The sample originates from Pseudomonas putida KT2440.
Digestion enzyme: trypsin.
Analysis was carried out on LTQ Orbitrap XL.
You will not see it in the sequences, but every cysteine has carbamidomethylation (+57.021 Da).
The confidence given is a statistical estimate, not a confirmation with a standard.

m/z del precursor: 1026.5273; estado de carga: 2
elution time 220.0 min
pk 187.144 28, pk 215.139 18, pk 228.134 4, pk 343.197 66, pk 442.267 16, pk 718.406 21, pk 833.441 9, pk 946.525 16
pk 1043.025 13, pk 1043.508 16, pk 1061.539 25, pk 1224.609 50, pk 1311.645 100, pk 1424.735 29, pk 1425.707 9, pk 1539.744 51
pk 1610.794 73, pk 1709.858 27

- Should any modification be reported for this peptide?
  No, none.

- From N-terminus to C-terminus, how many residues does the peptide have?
  Peptide length = 18 residues.

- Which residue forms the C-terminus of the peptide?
  Arginine, symbol R.

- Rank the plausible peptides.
  TLQVADLSYDLDTLEVTR
Estimated confidence: 0.99
Not ruled out: none in contention

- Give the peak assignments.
  187.144	a2
215.139	b2
228.134	int. QV
343.197	b3
442.267	b4
718.406	y6
833.441	y7
946.525	y8
1061.539	y9
1224.609	y10
1311.645	y11
1424.735	y12
1539.744	y13
1610.794	y14
1709.858	y15

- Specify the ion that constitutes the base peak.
  You are looking at y11 at m/z 1311.645, which corresponds to the last 11 residues (SYDLDTLEVTR), charge 1+.